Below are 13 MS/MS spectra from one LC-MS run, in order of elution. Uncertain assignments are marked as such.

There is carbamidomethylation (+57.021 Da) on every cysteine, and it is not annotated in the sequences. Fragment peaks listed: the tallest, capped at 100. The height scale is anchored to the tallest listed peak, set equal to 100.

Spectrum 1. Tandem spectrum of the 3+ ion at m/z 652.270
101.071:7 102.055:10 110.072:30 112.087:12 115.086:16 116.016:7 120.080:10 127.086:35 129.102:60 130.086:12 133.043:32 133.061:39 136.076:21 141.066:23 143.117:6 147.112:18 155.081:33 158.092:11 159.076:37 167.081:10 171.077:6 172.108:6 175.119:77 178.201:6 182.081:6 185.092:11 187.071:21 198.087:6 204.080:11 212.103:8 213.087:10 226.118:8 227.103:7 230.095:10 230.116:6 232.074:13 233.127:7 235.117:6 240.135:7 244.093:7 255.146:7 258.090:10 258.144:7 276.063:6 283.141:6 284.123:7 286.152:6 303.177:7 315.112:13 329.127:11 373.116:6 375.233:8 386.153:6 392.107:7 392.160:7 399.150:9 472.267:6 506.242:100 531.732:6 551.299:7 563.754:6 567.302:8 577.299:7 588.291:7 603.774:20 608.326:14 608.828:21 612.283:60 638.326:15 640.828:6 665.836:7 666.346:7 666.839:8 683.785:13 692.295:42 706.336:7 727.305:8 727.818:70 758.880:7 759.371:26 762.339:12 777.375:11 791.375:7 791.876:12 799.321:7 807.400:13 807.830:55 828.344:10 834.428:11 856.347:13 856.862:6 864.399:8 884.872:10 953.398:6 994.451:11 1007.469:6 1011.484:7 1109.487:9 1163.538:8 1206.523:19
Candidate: GEGPCACPDCGRSFTQR
Conf.: 99%
Bond coverage: 12 of 16
Observed mass: 1953.788 Da
Annotated peaks:
101.071: immonium Q
102.055: immonium E
112.087: immonium R-NH3
120.080: immonium F
127.086: GP-CO internal
133.043: immonium C(cam)
155.081: GP internal
158.092: y1-NH3
159.076: a2
175.119: y1
185.092: PD-CO internal
187.071: b2
204.080: CA-CO internal
213.087: PD internal
230.095: PC-CO internal
232.074: CA internal
244.093: b3
258.090: PC internal
276.063: DC internal
284.123: EGP internal
286.152: y2-NH3
303.177: y2
315.112: GPC internal
329.127: PCA internal
373.116: CPD internal
392.107: CAC internal
506.242: y8++
551.299: y4
563.754: y9++
603.774: y10-NH3++
612.283: y10++
638.326: y5
683.785: y11-NH3++
692.295: y11++
727.818: y12++
799.321: y13-NH3++
807.830: y13++
834.428: y7-NH3
856.347: y14++
884.872: y15++
994.451: y8-NH3
1011.484: y8
1109.487: y9-NH3
1206.523: y10-NH3

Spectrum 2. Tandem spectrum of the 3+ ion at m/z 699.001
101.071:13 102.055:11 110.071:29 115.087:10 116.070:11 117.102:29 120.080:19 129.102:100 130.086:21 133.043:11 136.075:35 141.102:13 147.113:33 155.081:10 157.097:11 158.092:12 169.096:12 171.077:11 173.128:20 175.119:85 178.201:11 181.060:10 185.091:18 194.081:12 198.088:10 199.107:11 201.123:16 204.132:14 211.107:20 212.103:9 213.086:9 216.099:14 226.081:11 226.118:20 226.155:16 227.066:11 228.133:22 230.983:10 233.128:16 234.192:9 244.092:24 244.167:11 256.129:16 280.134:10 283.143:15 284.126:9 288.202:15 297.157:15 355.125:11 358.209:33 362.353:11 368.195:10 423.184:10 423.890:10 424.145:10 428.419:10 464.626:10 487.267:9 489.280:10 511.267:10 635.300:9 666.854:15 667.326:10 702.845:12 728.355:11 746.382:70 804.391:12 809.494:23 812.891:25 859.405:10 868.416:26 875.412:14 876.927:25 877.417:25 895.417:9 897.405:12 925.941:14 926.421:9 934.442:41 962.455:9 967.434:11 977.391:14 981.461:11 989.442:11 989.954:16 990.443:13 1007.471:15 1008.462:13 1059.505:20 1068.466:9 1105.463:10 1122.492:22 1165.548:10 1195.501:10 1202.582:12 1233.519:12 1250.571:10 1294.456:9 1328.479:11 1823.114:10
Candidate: DLEILCTQCSFSTKHQK
Conf.: 60%
Observed mass: 2093.981 Da
Annotated peaks:
101.071: immonium Q
102.055: immonium E
110.071: immonium H
120.080: immonium F
129.102: y1-H2O
130.086: y1-NH3
133.043: immonium C(cam)
147.113: y1
201.123: a2
211.107: b2-H2O
667.326: y11-H2O++
812.891: y13++
1250.571: y10

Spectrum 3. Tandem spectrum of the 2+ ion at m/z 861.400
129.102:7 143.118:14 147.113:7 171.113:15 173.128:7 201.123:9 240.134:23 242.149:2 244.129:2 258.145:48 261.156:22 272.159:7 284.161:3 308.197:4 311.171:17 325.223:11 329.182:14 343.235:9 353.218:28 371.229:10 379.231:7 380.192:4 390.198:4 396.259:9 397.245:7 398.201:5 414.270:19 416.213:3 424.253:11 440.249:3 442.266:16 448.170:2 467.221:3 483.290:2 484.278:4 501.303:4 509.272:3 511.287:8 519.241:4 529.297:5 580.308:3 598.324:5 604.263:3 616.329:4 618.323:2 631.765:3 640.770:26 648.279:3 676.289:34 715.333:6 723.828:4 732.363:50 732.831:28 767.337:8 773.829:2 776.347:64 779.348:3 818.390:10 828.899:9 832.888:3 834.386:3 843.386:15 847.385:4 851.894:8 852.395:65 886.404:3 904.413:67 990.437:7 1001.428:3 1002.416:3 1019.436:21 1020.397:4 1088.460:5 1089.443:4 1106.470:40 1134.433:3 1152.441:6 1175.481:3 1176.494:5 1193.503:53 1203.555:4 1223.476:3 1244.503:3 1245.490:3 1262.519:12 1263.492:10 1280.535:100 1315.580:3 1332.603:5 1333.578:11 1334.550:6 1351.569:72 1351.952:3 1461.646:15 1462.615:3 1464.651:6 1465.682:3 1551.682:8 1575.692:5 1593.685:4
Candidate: GLSLASSSDGDGREENK
Conf.: 99%
Bond coverage: 15 of 16
Observed mass: 1720.785 Da
Annotated peaks:
129.102: y1-H2O
143.118: a2
147.113: y1
171.113: b2
173.128: LS-CO internal
201.123: LS internal
240.134: b3-H2O
244.129: y2-NH3
258.145: b3
261.156: y2
272.159: SLA internal
343.235: a4
353.218: b4-H2O
371.229: b4
390.198: y3
414.270: a5
424.253: b5-H2O
442.266: b5
501.303: a6
511.287: b6-H2O
519.241: y4
529.297: b6
598.324: b7-H2O
616.329: b7
631.765: y12-H2O++
640.770: y12++
676.289: y13++
715.333: y6-NH3
723.828: y14-H2O++
732.363: y6
732.831: y14++
767.337: y15-H2O++
776.347: y15++
779.348: b16-H2O++
818.390: b9
832.888: y16++
847.385: y7
852.395: parent-H2O++
886.404: y8-H2O
904.413: y8
990.437: b11
1001.428: y9-H2O
1002.416: y9-NH3
1019.436: y9
1088.460: y10-H2O
1089.443: y10-NH3
1106.470: y10
1175.481: y11-H2O
1193.503: y11
1203.555: b13
1262.519: y12-H2O
1280.535: y12
1315.580: b14-NH3
1332.603: b14
1334.550: y13-NH3
1351.569: y13
1461.646: b15
1464.651: y14
1551.682: y15
1575.692: b16

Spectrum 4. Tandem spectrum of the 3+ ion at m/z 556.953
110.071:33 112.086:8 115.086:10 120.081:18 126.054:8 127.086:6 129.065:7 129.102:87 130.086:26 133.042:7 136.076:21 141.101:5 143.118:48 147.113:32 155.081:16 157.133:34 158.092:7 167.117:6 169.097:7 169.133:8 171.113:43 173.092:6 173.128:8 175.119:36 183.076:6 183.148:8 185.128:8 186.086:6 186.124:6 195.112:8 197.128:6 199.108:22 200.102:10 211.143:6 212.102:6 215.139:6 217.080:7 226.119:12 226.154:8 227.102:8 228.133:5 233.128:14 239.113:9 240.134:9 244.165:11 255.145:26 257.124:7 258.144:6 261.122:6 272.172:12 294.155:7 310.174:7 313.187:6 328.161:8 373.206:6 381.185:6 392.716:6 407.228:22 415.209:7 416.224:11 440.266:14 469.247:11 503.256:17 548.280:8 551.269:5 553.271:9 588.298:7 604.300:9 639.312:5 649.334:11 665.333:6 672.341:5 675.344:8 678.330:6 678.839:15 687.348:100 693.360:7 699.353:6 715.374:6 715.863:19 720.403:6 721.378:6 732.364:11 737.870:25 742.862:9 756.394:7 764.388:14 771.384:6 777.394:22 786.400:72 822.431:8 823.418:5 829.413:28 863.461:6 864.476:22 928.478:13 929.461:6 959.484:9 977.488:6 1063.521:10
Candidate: PPTPGRSFPGATSGSPR
Conf.: 99%
Bond coverage: 13 of 16
Observed mass: 1667.837 Da
Annotated peaks:
112.086: immonium R-NH3
120.081: immonium F
158.092: y1-NH3
167.117: a2
175.119: y1
195.112: b2
200.102: y4-NH3++
226.119: PGA internal
255.145: y2-NH3
272.172: y2
415.209: y9++
416.224: y4
469.247: b9++
503.256: y5
551.269: parent-NH3+++
604.300: y6
675.344: y7
678.839: y14-NH3++
687.348: y14++
693.360: b7
699.353: b15++
732.364: y8
737.870: y15++
777.394: y16-H2O++
786.400: y16++
822.431: b8-H2O
823.418: b8-NH3
829.413: y9
977.488: b10-NH3
1063.521: y11

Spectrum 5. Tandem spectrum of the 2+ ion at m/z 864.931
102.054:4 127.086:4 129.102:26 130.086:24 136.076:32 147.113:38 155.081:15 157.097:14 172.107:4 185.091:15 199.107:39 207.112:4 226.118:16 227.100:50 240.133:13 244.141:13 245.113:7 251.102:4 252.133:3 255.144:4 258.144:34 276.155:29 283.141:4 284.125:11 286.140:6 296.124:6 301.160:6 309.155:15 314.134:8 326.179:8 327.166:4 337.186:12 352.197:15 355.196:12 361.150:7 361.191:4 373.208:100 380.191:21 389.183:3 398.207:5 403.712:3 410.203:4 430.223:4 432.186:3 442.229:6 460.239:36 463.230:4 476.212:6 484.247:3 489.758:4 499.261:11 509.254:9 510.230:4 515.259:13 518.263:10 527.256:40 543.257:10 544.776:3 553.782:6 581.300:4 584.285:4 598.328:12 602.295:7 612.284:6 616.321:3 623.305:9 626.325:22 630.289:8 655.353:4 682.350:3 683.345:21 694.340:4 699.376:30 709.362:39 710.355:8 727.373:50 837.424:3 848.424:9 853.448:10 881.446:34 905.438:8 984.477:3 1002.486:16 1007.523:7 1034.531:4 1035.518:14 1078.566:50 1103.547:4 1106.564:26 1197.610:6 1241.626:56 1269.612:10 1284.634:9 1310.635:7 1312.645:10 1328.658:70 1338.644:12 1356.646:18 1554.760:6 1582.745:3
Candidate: SRGPEVTPGPGAYSPEK
Conf.: 99%
Bond coverage: 14 of 16
Observed mass: 1727.847 Da
Annotated peaks:
102.054: immonium E
127.086: GP-CO internal
129.102: y1-H2O
130.086: y1-NH3
136.076: immonium Y
147.113: y1
155.081: GP internal
157.097: SP-CO internal
185.091: SP internal
199.107: TP internal
226.118: PGA internal
227.100: PE internal
244.141: b2
251.102: YS internal
252.133: PGP internal
258.144: y2-H2O
276.155: y2
283.141: GPGA internal
284.125: GPE internal
296.124: SPE-H2O internal
301.160: b3
309.155: PGPG internal
314.134: SPE internal
355.196: y3-H2O
373.208: y3
380.191: PGPGA internal
389.183: PGAY internal
403.712: b8-H2O++
442.229: y4-H2O
460.239: y4
476.212: PGAYS internal
489.758: b10++
499.261: a5
510.230: b5-NH3
518.263: b11++
527.256: b5
543.257: PGPGAY internal
544.776: b12-H2O++
553.782: b12++
598.328: a6
623.305: y5
626.325: b6
694.340: y6
699.376: a7
709.362: b7-H2O
710.355: b7-NH3
727.373: b7
848.424: y8
853.448: a9
881.446: b9
905.438: y9
984.477: y10-H2O
1002.486: y10
1007.523: a11
1035.518: b11
1078.566: a12
1103.547: y11
1106.564: b12
1241.626: a13
1269.612: b13
1328.658: a14
1338.644: b14-H2O
1356.646: b14
1554.760: a16
1582.745: b16

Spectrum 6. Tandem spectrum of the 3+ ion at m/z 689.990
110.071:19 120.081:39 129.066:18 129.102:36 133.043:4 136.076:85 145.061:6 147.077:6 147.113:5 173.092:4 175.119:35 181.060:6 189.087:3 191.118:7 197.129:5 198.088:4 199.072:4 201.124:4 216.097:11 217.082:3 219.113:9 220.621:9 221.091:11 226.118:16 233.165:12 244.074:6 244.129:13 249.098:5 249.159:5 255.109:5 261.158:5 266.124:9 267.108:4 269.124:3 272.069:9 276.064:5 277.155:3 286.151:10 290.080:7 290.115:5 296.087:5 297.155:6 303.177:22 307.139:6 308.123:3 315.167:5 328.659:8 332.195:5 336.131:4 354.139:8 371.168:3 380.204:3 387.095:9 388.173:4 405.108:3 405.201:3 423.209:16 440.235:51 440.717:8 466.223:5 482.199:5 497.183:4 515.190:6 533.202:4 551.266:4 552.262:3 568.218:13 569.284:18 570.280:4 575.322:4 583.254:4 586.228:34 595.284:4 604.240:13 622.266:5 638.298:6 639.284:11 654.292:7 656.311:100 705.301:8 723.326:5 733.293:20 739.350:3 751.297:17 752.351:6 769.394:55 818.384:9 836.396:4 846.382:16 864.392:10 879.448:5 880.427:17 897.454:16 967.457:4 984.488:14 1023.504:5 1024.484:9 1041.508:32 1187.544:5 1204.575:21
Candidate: ECDKAFIYGSQLSEHQR
Conf.: 99%
Bond coverage: 14 of 16
Observed mass: 2066.948 Da
Annotated peaks:
110.071: immonium H
120.081: immonium F
133.043: immonium C(cam)
136.076: immonium Y
145.061: GS internal
175.119: y1
189.087: SE-CO internal
191.118: AF-CO internal
198.088: SQ-H2O internal
199.072: SE-H2O internal
201.124: LS internal
216.097: SQ internal
217.082: SE internal
219.113: AF internal
220.621: y3++
221.091: YG internal
233.165: FI-CO internal
244.129: DK internal
249.159: IY-CO internal
261.158: FI internal
266.124: HQ internal
267.108: b4++
272.069: b2-H2O
276.064: CD internal
277.155: IY internal
286.151: y2-NH3
290.080: b2
290.115: YGS-H2O internal
303.177: y2
308.123: YGS internal
315.167: DKA internal
328.659: y5++
332.195: AFI internal
336.131: SEH-H2O internal
354.139: SEH internal
387.095: b3-H2O
405.108: b3
423.209: y3-NH3
440.235: y3
440.717: y7-NH3++
482.199: SEHQ internal
515.190: b4-H2O
533.202: b4
551.266: y4-H2O
569.284: y4
586.228: b5-H2O
604.240: b5
638.298: y5-H2O
639.284: y5-NH3
656.311: y5
733.293: b6-H2O
769.394: y6
836.396: a7
846.382: b7-H2O
864.392: b7
879.448: y7-H2O
880.427: y7-NH3
897.454: y7
967.457: y8-NH3
984.488: y8
1023.504: y9-H2O
1024.484: y9-NH3
1041.508: y9
1187.544: y10-NH3
1204.575: y10

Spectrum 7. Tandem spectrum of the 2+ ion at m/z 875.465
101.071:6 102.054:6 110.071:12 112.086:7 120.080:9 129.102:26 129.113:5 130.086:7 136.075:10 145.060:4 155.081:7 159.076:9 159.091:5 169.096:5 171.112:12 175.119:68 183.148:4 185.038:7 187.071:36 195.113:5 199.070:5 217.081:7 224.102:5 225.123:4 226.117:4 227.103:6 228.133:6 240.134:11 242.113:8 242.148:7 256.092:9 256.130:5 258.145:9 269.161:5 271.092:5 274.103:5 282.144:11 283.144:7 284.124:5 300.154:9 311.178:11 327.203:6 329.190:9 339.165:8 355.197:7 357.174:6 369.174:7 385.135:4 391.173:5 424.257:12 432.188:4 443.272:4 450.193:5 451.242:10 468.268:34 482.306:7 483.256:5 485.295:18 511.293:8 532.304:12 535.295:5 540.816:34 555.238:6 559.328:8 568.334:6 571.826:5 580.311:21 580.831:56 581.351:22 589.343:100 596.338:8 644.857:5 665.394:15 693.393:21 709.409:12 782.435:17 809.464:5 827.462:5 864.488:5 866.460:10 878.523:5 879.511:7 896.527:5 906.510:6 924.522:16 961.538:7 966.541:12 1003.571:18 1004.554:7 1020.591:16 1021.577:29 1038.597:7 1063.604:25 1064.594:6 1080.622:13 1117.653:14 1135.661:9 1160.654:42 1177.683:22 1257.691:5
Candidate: GELGSEPPSGLQLPGRR
Conf.: 99%
Bond coverage: 7 of 16
Observed mass: 1748.915 Da
Annotated peaks:
101.071: immonium Q
102.054: immonium E
112.086: immonium R-NH3
129.113: immonium R
145.060: GS internal
155.081: PG internal
159.076: a2
171.112: LG internal
175.119: y1
187.071: b2
195.113: PP internal
199.070: SE-H2O internal
217.081: SE internal
224.102: PSG-H2O internal
227.103: EP internal
240.134: LGS-H2O internal
242.113: PSG internal
242.148: LQ internal
256.092: GSE-H2O internal
258.145: LGS internal
274.103: GSE internal
282.144: b3-H2O
300.154: b3
339.165: b4-H2O
355.197: PSGL internal
357.174: b4
468.268: y4-NH3
483.256: PSGLQ internal
485.295: y4
532.304: y10-NH3++
540.816: y10++
555.238: b6-H2O
580.311: PPSGLQ internal
580.831: y11-NH3++
581.351: y5-NH3
589.343: y11++
596.338: PSGLQL internal
644.857: y12-H2O++
709.409: y6-NH3
782.435: y15++
866.460: parent-H2O++
879.511: y8-NH3
966.541: y9-NH3
1063.604: y10-NH3
1080.622: y10
1160.654: y11-NH3
1177.683: y11

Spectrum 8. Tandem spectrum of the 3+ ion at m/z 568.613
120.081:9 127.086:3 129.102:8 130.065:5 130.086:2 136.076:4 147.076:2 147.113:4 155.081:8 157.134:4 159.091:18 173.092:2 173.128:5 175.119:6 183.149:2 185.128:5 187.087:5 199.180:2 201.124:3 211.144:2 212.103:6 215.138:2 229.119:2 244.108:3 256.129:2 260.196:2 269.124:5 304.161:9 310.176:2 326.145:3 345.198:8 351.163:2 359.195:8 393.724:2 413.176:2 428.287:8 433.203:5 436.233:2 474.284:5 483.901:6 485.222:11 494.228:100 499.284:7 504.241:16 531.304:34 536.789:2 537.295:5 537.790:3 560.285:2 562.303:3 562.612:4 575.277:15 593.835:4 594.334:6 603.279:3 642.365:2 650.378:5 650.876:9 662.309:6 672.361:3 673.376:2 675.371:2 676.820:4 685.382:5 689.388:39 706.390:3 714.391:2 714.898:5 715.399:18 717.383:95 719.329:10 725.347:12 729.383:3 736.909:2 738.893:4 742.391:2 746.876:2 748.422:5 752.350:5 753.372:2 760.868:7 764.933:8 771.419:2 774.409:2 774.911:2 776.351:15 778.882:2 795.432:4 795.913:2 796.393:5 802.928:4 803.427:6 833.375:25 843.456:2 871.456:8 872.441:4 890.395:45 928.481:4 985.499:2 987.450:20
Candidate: RLGFGWPGGGGSAAEER
Conf.: 99%
Bond coverage: 13 of 16
Observed mass: 1702.817 Da
Annotated peaks:
120.081: immonium F
127.086: b2-NH3++
155.081: PG internal
159.091: immonium W
175.119: y1
212.103: PGG internal
244.108: y4-NH3++
269.124: PGGG internal
304.161: y2
326.145: PGGGG internal
351.163: y7-H2O++
359.195: b6++
413.176: PGGGGS internal
433.203: y3
436.233: b8++
474.284: b4
485.222: y11-H2O++
494.228: y11++
504.241: y4
531.304: b5
562.612: parent-H2O+++
575.277: y5
662.309: y6
689.388: a6
717.383: b6
719.329: y7
776.351: y8
833.375: y9
871.456: b8
890.395: y10
928.481: b9
985.499: b10
987.450: y11

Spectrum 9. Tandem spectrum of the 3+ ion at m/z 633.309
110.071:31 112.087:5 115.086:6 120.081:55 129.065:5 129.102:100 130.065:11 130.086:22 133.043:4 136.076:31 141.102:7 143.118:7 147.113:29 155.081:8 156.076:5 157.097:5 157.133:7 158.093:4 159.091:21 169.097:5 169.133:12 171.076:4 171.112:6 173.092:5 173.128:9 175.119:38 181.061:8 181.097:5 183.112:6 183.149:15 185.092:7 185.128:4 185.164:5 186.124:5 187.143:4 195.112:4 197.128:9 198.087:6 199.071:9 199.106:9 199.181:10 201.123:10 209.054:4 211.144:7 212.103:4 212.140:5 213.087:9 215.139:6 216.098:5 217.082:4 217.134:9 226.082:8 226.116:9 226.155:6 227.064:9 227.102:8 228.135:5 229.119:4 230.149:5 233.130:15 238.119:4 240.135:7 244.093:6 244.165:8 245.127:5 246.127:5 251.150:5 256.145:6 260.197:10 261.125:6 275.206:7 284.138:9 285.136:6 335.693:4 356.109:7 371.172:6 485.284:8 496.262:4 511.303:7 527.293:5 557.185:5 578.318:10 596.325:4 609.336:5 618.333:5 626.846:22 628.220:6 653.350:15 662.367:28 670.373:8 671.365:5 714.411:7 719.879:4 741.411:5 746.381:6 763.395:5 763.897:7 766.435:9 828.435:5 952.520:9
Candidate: QDESDAPWSVLGPNARR
Conf.: 99%
Bond coverage: 9 of 16
Observed mass: 1896.905 Da
Annotated peaks:
112.087: immonium R-NH3
158.093: y1-NH3
159.091: immonium W
175.119: y1
216.098: a2
226.082: b2-H2O
227.064: b2-NH3
244.093: b2
335.693: y6++
356.109: b3-NH3
371.172: PWS internal
485.284: y9++
557.185: b5-H2O
578.318: y10++
596.325: y5-NH3
618.333: y11-NH3++
626.846: y11++
628.220: b6-H2O
653.350: y6-NH3
662.367: y12++
670.373: y6
719.879: y13++
763.395: y14++
763.897: y14++ M+1
766.435: y7-NH3

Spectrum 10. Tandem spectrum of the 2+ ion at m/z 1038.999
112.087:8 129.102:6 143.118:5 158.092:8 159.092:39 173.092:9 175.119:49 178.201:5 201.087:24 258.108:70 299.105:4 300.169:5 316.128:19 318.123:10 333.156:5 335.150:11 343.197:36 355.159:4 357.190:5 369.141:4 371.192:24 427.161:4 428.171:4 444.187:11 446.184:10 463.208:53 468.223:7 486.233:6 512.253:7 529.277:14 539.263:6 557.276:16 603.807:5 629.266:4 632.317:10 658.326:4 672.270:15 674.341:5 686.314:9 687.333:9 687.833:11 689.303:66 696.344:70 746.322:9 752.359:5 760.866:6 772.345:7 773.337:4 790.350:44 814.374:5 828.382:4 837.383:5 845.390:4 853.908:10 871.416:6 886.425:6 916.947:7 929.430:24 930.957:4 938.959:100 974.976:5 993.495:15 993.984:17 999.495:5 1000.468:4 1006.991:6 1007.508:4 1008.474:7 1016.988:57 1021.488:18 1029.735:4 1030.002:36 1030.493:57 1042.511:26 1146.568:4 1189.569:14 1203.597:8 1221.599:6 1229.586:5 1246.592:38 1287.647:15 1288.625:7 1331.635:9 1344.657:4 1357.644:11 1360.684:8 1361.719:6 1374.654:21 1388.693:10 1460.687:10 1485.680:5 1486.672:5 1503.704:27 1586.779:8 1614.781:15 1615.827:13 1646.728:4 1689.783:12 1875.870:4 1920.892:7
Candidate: AEGLWEQGFLRTPEQCR
Conf.: 99%
Bond coverage: 12 of 16
Observed mass: 2075.983 Da
Annotated peaks:
112.087: immonium R-NH3
158.092: y1-NH3
159.092: immonium W
173.092: a2
175.119: y1
201.087: b2
258.108: b3
300.169: LW internal
316.128: WE internal
318.123: y2-NH3
333.156: QGF internal
335.150: y2
343.197: a4
355.159: PEQ internal
357.190: GLW internal
371.192: b4
444.187: WEQ internal
446.184: y3-NH3
463.208: y3
486.233: EGLW internal
529.277: a5
539.263: b5-H2O
557.276: b5
603.807: y9++
632.317: y10++
672.270: y5-NH3
686.314: b6
687.833: y11-NH3++
689.303: y5
696.344: y11++
752.359: y12-NH3++
760.866: y12++
772.345: y6-H2O
790.350: y6
814.374: b7
845.390: y13-NH3++
853.908: y13++
929.430: y7-NH3
938.959: y15++
1030.002: parent-H2O++
1030.493: parent-NH3++
1042.511: y8-NH3
1189.569: y9-NH3
1246.592: y10-NH3
1287.647: b11
1374.654: y11-NH3
1388.693: b12
1503.704: y12-NH3
1614.781: b14
1689.783: y13-NH3

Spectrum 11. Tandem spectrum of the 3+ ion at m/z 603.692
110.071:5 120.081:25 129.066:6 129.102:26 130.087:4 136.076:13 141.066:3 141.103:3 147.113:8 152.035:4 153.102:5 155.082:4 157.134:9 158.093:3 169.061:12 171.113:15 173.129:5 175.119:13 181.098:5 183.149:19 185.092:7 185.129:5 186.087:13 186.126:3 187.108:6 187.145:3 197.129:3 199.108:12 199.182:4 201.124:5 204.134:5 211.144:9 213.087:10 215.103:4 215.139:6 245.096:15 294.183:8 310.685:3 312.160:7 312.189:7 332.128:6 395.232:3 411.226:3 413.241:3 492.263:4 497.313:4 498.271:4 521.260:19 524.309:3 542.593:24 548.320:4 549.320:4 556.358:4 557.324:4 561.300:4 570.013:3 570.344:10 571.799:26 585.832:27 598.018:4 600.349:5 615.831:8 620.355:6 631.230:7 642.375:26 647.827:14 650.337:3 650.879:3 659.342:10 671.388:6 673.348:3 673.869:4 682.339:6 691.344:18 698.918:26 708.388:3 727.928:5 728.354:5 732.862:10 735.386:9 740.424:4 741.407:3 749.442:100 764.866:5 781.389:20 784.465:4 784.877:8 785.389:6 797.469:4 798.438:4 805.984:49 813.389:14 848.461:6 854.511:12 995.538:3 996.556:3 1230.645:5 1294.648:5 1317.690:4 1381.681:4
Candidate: TPITLLGPRVLSPTTSR
Conf.: 99%
Bond coverage: 9 of 16
Observed mass: 1808.054 Da
Annotated peaks:
158.093: y1-NH3
171.113: a2
175.119: y1
181.098: b2-H2O
199.108: b2
294.183: b3-H2O
312.189: b3
395.232: b4-H2O
413.241: b4
548.320: y10-H2O++
557.324: y10++
561.300: y5
570.013: y16+++
585.832: y11++
598.018: parent-NH3+++
642.375: y12++
698.918: y13++
749.442: y14++
797.469: y15-NH3++
805.984: y15++
854.511: y16++

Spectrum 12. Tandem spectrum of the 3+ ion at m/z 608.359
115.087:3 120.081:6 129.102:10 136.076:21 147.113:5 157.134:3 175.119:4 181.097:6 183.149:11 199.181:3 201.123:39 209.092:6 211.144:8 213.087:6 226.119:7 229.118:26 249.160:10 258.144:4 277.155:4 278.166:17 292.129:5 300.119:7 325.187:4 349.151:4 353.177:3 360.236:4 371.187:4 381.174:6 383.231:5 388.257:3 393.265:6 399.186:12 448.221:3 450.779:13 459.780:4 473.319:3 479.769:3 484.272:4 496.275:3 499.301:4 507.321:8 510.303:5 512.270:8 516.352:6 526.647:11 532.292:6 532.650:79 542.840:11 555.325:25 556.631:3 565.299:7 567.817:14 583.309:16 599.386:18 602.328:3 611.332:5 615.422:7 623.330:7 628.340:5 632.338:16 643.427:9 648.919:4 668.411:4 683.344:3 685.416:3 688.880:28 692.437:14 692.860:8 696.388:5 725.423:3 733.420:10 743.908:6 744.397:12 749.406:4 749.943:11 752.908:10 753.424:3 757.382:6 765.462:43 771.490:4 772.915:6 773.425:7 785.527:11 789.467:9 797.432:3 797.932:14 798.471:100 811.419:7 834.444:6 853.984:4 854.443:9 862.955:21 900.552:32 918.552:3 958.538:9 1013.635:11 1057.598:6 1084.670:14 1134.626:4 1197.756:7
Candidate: VEPDSVIALNGIVKLQK
Conf.: 90%
Bond coverage: 7 of 16
Observed mass: 1822.055 Da
Annotated peaks:
129.102: y1-H2O
147.113: y1
201.123: a2
229.118: b2
258.144: y2-NH3
388.257: y3
393.265: y7++
516.352: y4
615.422: y5
785.527: y7
789.467: y15-NH3++
811.419: b8
853.984: y16-NH3++

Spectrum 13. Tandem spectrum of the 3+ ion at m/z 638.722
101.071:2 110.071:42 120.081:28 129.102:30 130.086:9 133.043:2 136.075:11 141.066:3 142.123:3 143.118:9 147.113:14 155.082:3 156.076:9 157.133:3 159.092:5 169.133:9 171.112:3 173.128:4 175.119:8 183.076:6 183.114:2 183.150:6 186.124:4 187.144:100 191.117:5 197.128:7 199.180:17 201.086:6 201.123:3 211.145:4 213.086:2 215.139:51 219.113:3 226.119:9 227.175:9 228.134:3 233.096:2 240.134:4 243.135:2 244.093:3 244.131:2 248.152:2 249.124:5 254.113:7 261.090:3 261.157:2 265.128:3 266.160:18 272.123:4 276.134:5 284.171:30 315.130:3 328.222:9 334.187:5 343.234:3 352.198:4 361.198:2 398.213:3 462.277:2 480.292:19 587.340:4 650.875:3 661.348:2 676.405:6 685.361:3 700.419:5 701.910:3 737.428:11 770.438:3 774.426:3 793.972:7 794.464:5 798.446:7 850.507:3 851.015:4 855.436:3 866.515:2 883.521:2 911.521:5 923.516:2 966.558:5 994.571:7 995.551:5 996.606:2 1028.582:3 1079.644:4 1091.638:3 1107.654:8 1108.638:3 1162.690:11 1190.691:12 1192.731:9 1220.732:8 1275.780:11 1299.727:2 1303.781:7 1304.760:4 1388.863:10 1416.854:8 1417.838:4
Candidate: TLLIANETLRIPVPVHK
Conf.: 99%
Bond coverage: 7 of 16
Observed mass: 1913.144 Da
Annotated peaks:
110.071: immonium H
129.102: y1-H2O
130.086: y1-NH3
147.113: y1
183.150: IP-CO internal
187.144: a2
197.128: b2-H2O
199.180: LL-CO internal
211.145: IP internal
215.139: b2
227.175: LL internal
244.093: NE internal
266.160: y2-H2O
284.171: y2
315.130: ANE internal
328.222: b3
334.187: PVH internal
480.292: y4
701.910: y12++
737.428: y13++
793.972: y14++
850.507: y15++
851.015: y15++ M+1
1107.654: b10-H2O
1108.638: b10-NH3
1220.732: b11-H2O
1416.854: b13-H2O
1417.838: b13-NH3

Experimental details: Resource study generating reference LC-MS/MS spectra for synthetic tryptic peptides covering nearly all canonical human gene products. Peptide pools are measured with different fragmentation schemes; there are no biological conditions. The sample: run type: standard. Note that fragmentation was by HCD. Sample: chemically synthesised peptides.